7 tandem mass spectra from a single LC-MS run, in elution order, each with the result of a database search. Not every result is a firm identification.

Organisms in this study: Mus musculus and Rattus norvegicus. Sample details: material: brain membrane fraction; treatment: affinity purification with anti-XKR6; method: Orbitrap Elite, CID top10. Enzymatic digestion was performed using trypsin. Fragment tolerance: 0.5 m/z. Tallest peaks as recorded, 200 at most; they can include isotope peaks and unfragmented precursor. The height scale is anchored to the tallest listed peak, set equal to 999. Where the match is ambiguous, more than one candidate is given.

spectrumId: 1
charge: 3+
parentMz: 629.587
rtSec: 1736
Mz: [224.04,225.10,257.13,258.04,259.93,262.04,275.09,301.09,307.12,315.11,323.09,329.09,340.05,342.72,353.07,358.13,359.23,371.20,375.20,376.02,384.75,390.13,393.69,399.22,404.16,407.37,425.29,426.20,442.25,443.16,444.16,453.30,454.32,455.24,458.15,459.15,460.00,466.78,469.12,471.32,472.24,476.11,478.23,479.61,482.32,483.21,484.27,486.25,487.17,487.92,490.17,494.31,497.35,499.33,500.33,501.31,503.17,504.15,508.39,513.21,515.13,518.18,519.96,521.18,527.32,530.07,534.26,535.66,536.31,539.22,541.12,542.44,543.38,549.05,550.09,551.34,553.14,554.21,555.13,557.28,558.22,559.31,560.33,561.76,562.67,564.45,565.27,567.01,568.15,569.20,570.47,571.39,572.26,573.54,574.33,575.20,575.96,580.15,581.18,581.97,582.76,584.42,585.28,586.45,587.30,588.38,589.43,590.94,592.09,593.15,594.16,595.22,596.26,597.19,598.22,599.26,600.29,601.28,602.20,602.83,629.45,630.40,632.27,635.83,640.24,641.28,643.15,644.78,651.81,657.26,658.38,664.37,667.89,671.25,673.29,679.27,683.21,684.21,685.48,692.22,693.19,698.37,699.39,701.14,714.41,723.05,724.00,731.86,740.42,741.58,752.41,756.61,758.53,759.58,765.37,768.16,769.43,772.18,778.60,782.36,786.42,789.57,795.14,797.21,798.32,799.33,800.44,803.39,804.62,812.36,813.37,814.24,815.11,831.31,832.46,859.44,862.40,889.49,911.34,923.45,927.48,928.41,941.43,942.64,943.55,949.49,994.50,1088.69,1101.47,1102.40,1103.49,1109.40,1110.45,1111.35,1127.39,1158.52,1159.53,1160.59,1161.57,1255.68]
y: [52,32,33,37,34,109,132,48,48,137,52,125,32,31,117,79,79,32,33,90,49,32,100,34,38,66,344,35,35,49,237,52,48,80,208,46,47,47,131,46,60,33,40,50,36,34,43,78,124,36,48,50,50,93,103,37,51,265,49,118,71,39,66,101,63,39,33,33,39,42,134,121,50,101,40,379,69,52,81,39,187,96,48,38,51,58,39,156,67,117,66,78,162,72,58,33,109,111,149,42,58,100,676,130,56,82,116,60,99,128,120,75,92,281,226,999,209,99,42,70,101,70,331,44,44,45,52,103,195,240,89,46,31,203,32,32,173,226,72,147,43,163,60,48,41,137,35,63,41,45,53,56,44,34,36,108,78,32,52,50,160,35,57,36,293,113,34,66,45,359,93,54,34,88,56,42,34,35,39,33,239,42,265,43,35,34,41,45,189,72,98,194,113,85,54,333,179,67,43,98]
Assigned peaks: nothing assigned
Leading candidate: no confident match

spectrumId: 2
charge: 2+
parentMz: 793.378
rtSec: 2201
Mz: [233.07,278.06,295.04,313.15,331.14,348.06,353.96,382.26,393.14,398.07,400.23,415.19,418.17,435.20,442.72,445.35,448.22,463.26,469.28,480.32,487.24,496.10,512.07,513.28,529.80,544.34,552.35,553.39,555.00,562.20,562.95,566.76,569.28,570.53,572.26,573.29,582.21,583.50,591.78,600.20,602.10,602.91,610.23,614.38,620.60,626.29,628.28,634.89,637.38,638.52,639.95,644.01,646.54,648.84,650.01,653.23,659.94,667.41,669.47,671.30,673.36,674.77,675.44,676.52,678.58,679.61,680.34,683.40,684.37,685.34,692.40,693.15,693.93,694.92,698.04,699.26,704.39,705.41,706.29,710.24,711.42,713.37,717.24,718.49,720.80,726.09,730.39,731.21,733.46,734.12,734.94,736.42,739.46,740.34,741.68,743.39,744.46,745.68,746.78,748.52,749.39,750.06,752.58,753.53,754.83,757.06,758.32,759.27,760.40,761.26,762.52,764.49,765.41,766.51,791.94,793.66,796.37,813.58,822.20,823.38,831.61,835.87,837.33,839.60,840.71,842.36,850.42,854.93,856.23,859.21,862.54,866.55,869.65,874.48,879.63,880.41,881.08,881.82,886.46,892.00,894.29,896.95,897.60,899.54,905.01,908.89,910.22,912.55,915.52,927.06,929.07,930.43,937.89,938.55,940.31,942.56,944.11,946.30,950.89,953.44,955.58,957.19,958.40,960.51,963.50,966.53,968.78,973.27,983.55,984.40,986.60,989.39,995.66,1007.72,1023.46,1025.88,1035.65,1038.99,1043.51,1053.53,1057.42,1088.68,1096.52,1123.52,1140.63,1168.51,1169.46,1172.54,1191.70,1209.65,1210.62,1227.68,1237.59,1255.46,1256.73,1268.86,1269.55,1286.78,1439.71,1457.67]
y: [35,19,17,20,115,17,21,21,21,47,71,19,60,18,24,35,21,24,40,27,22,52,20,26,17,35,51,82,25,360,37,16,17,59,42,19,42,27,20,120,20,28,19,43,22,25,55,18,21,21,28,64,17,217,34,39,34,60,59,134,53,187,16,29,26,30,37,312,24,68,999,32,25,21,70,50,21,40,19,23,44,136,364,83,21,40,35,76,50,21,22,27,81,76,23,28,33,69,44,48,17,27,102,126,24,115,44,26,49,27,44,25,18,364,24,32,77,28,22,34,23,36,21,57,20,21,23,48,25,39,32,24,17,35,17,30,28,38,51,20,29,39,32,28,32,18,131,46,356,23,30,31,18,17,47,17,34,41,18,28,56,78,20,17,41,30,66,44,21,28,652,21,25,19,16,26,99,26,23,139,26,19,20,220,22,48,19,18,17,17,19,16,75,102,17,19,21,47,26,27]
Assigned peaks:
- 331.14: y3 +PSK
- 418.17: y4 +S
- 628.28: y6 +PL
- 685.34: y7 +G
- 915.52: y9 +TT(fo)
- 986.60: y10 +A
- 1123.52: y11 +H
- 562.20: y11++
- 692.40: y13++ +PY
- 463.26: b4
- 600.20: b5 +H
- 671.30: b6 +A
- 1168.51: b11
- 1255.46: b12 +S
- 1439.71: b14 +PS
- 553.39: y11-H2O++
- 683.40: y13-H2O++
- 582.21: b5-H2O
- 653.23: b6-H2O
- 940.31: b9-H2O
- 1237.59: b12-H2O
- 572.26: a5
- 1169.46: b11 isotope
Leading candidate: SDPYHATT(fo)GPLSPSK
Confidence: 70%
Close rivals: SDPYHAT(fo)TGPLSPSK (5%)

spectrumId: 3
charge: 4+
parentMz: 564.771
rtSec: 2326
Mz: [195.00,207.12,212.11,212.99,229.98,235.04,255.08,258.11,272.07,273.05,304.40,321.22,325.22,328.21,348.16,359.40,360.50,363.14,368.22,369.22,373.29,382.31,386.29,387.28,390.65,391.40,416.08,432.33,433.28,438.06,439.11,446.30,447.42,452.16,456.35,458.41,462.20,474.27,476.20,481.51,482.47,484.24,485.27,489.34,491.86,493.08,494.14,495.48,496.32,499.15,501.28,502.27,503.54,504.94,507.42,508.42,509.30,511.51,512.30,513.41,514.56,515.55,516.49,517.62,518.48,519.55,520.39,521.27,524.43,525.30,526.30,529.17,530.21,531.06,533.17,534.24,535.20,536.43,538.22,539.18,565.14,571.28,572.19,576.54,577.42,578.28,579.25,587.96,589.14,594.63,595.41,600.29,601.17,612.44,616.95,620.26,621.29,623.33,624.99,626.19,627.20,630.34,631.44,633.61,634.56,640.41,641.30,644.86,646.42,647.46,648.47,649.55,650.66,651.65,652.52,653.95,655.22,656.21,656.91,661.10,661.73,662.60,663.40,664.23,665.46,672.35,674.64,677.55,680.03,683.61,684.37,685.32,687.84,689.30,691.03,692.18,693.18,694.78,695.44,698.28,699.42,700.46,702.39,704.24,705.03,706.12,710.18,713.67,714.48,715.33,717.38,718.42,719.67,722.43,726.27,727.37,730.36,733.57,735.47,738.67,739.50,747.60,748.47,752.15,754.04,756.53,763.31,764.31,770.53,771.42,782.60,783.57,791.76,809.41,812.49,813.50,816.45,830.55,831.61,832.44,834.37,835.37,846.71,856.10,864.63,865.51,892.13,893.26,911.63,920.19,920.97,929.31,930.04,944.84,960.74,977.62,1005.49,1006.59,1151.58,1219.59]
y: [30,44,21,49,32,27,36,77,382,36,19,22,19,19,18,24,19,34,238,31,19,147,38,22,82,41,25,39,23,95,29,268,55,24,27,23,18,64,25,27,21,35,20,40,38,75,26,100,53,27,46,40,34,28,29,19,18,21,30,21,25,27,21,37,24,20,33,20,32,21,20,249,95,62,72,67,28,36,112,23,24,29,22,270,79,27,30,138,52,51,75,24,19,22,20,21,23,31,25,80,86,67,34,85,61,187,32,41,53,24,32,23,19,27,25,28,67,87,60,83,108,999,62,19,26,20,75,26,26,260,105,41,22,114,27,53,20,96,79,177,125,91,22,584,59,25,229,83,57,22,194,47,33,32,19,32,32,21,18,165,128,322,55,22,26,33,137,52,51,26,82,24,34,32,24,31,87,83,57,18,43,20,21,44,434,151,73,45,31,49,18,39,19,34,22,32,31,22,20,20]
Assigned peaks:
- 474.27: y4
- 630.34: y5 +R
- 717.38: y6 +S
- 830.55: y7 +L
- 1151.58: y9 +C(pam)F
- 576.54: y9++
- 633.61: y10++ +D
- 683.61: y11++ +V
- 747.60: y12++ +Q
- 864.63: y14++ +PH
- 662.60: y16+++ +PC(cam)
- 272.07: b2 +RD
- 529.17: b4 +PC(cam)
- 626.19: b5 +P
- 763.31: b6 +H
- 382.31: b6++
- 446.30: b7++ +Q
- 640.41: b10++ +VDC(pam)
- 713.67: b11++ +F
- 661.10: b16+++
- 704.24: b17+++ +E
- 530.21: b4 isotope
- 631.44: y5 isotope
- 718.42: y6 isotope
- 764.31: b6 isotope
- 831.61: y7 isotope
Leading candidate: RDPC(cam)PHQVDC(pam)FLSRPTEK
Confidence: 75%

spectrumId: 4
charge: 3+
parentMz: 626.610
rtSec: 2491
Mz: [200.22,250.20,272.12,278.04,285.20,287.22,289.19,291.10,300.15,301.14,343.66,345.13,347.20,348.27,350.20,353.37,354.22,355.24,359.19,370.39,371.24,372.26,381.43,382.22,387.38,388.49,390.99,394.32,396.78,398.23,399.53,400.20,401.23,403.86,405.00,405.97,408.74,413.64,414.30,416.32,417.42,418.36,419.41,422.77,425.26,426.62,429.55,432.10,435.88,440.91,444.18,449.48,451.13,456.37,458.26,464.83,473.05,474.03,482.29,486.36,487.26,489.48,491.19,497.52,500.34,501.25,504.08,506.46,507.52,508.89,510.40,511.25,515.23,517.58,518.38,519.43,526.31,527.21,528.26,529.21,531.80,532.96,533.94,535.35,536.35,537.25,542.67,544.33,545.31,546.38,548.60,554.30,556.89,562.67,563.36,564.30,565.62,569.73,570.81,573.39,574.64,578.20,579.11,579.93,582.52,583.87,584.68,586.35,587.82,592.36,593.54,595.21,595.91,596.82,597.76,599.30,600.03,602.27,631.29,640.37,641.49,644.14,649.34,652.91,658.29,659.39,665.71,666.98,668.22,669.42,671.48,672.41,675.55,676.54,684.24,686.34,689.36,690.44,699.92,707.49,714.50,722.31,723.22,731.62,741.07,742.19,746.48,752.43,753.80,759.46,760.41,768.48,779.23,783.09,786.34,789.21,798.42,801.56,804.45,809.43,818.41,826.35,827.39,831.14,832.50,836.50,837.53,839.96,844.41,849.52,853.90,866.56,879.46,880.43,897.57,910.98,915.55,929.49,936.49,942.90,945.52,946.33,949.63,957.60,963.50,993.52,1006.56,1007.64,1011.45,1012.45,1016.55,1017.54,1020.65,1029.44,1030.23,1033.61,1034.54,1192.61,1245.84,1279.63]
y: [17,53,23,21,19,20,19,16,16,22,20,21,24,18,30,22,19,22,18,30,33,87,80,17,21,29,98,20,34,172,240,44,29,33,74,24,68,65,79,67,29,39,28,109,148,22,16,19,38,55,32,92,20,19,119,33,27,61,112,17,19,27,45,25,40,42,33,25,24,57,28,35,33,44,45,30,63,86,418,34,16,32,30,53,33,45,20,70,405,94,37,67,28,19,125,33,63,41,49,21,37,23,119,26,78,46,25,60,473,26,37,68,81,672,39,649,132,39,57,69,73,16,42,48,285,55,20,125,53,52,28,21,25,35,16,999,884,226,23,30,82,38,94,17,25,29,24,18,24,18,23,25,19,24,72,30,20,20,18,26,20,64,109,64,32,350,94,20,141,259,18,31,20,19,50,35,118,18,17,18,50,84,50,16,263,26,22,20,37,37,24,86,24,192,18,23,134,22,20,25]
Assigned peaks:
- 528.26: y4
- 599.30: y5 +A
- 686.34: y6 +S
- 849.52: y7 +Y
- 425.26: y7++
- 963.50: y8 +N
- 482.29: y8++
- 1034.54: y9 +A
- 544.33: b5
- 658.29: b6 +N
- 844.41: b7 +W
- 422.77: b7++
- 915.55: b8 +A
- 458.26: b8++
- 1029.44: b9 +N
- 1192.61: b10 +Y
- 596.82: b10++
- 1279.63: b11 +S
- 398.23: b4-H2O
- 527.21: b5-NH3
- 827.39: b7-NH3
- 449.48: b8-H2O++
- 587.82: b10-H2O++
- 666.98: b12-H2O++
- 529.21: y4 isotope
- 659.39: b6 isotope
Leading candidate: QASEQNWANYSAE(-h2o)QNR
Confidence: 60%
Close rivals: QASEQNWANYS(-h2o)AEQNR (20%)

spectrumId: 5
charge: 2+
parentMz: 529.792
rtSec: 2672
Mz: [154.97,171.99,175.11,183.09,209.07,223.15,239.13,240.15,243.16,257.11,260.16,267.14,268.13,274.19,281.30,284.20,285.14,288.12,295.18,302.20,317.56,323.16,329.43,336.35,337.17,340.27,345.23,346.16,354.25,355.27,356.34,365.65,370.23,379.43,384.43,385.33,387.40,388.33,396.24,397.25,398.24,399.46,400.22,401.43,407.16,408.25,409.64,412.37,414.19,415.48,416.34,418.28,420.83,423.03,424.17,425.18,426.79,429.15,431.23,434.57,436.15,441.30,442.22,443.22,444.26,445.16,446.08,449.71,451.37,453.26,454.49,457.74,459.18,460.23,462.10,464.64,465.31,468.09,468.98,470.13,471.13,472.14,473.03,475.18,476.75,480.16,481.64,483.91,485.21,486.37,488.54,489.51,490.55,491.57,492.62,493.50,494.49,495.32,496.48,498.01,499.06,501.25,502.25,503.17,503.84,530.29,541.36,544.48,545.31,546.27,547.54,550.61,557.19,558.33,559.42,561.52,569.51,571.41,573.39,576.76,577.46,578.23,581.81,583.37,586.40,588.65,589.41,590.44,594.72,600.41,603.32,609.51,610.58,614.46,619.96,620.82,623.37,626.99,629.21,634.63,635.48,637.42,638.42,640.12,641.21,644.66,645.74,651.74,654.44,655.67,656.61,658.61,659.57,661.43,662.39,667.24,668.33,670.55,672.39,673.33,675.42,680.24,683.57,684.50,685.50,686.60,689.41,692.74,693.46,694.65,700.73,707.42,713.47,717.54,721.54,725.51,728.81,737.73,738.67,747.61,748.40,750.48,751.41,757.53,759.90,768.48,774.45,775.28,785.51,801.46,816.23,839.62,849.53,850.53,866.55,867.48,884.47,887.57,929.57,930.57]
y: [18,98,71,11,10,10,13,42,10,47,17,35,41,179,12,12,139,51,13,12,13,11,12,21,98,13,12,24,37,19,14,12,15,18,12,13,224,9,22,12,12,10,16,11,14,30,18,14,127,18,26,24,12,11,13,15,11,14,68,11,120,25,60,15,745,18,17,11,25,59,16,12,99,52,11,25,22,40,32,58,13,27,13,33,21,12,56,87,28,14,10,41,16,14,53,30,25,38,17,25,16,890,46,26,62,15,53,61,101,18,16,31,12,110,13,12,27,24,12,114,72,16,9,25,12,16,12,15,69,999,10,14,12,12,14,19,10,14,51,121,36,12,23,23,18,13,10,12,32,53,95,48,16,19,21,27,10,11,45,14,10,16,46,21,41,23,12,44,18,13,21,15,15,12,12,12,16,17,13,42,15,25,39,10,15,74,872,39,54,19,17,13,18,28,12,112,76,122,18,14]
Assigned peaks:
- 175.11: y1 +R
- 274.19: y2 +V
- 387.40: y3 +L
- 501.25: y4 +N
- 600.41: y5 +V
- 774.45: y6 +C(pam)
- 887.57: y7 +L
- 444.26: y7++
- 171.99: b2 +GN
- 285.14: b3 +L
- 459.18: b4 +C(pam)
- 558.33: b5 +V
- 672.39: b6 +N
- 884.47: b8 +LV
- 583.37: y5-NH3
- 267.14: b3-H2O
- 268.13: b3-NH3
- 442.22: b4-NH3
- 867.48: b8-NH3
- 388.33: y3 isotope
- 443.22: b4-NH3 isotope
- 502.25: y4 isotope
- 559.42: b5 isotope
- 673.33: b6 isotope
- 775.28: y6 isotope
Leading candidate: GNLC(pam)VNLVR
Confidence: 60%
Close rivals: GNLC(pam)VNIVR (30%)

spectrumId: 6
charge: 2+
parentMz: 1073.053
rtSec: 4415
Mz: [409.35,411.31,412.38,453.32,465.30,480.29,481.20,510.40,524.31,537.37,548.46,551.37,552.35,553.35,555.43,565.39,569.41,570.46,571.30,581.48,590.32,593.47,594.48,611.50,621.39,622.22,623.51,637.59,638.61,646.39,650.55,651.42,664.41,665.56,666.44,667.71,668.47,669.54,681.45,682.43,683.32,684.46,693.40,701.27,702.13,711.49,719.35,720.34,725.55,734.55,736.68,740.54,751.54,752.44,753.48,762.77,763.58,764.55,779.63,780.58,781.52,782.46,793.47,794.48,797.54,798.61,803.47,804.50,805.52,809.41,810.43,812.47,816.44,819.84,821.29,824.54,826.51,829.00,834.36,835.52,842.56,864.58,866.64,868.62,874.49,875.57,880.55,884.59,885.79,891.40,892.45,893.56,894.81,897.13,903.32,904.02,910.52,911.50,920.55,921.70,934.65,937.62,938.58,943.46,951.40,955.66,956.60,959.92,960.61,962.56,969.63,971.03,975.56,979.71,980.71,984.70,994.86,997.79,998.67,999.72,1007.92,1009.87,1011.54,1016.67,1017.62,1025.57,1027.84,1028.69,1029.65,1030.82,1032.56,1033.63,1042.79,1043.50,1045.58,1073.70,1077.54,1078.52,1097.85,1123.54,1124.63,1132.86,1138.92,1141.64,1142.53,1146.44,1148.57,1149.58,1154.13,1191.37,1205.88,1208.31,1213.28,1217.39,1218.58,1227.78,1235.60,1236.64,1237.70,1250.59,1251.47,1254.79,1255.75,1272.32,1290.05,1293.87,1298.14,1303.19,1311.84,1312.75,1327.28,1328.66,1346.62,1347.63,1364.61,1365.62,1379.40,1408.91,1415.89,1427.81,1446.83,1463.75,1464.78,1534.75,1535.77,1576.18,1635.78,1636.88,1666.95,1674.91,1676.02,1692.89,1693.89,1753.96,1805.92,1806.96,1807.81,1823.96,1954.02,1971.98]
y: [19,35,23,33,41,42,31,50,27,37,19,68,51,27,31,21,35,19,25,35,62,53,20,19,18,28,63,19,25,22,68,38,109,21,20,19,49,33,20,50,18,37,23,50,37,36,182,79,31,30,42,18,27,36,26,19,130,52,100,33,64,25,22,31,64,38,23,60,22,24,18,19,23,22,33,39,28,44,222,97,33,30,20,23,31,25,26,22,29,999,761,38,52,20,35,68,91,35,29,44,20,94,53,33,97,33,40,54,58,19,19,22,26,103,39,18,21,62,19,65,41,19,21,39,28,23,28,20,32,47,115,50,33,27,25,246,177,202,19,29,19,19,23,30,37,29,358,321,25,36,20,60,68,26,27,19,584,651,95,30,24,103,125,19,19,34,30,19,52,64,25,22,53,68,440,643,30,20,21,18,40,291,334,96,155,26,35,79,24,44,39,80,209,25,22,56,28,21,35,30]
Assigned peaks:
- 480.29: y4
- 719.35: y6 +E(-h2o)Q
- 834.36: y7 +D
- 891.40: y8 +G
- 1077.54: y9 +W
- 1148.57: y10 +A
- 1235.60: y11 +S
- 1364.61: y12 +E
- 1463.75: y13 +V
- 1534.75: y14 +A
- 1635.78: y15 +T
- 1692.89: y16 +G
- 453.32: b4
- 510.40: b5 +G
- 611.50: b6 +T
- 682.43: b7 +A
- 781.52: b8 +V
- 910.52: b9 +E
- 1254.79: b12 +SAW
- 1311.84: b13 +G
- 1823.96: b18
- 590.32: y5-H2O
- 816.44: y7-H2O
- 1218.58: y11-NH3
- 1346.62: y12-H2O
- 1347.63: y12-NH3
- 593.47: b6-H2O
- 664.41: b7-H2O
- 763.58: b8-H2O
- 979.71: b10-H2O
- 1806.96: b18-NH3
- 1954.02: b19-NH3
- 594.48: b6-H2O isotope
- 665.56: b7-H2O isotope
- 683.32: b7 isotope
- 720.34: y6 isotope
- 764.55: b8-H2O isotope
- 782.46: b8 isotope
- 835.52: y7 isotope
- 911.50: b9 isotope
- 980.71: b10-H2O isotope
- 1149.58: y10 isotope
- 1807.81: b18-NH3 isotope
Leading candidate: ILLLGTAVESAWGDE(-h2o)QSAFR
Confidence: 45%
Close rivals: ILLLGTAVESAWGDEQS(-h2o)AFR (35%)

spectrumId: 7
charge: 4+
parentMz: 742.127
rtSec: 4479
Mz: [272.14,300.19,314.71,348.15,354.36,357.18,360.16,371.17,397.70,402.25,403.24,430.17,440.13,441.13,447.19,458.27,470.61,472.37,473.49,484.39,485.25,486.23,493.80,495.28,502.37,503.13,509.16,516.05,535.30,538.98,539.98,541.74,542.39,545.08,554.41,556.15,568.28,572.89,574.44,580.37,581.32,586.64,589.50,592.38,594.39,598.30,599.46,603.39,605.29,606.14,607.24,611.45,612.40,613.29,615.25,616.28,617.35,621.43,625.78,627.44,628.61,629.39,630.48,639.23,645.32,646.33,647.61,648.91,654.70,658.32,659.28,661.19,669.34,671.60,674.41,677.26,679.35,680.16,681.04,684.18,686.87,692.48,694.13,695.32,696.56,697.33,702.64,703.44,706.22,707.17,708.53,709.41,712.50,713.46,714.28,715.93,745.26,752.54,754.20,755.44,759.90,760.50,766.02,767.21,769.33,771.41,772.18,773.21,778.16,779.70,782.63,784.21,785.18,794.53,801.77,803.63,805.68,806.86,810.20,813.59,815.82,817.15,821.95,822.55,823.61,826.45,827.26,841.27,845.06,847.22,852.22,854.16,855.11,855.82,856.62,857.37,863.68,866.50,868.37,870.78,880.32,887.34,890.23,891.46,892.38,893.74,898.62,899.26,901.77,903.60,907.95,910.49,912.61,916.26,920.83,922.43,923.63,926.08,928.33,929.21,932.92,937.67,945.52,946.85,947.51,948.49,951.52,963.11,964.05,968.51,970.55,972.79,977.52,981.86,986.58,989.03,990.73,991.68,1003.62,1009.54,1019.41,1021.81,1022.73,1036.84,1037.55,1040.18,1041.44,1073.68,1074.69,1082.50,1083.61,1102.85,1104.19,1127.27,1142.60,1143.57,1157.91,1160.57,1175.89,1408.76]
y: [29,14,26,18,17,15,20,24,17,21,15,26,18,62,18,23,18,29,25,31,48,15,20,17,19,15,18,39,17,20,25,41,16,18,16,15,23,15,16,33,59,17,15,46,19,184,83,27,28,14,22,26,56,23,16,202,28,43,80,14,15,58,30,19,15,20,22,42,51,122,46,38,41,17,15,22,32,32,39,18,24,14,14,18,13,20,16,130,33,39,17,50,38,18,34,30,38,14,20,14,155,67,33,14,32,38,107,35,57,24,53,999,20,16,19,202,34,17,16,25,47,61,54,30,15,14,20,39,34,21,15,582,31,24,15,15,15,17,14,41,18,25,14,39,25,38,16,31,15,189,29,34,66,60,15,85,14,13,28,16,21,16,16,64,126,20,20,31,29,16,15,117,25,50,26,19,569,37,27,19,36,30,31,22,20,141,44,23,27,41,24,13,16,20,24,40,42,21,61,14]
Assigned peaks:
- 605.29: y5
- 1003.62: y8 +WVL
- 703.44: y12++
- 759.90: y13++ +L
- 803.63: y14++ +S
- 854.16: y15++ +T
- 903.60: y16++ +V
- 990.73: y18++ +SS
- 1040.18: y19++ +V
- 784.21: y21+++ +PC(pam)
- 922.43: y25+++
- 402.25: b4
- 616.28: b6 +TL
- 887.34: b8 +PC(pam)
- 1160.57: b11 +VSS
- 598.30: b6-H2O
- 772.18: b15-H2O++
- 972.79: b19-H2O++
- 599.46: b6-H2O isotope
- 606.14: y5 isotope
- 617.35: b6 isotope
Leading candidate: NSAETLPC(pam)VSSVTSLMSLAWVLASYHK
Confidence: 70%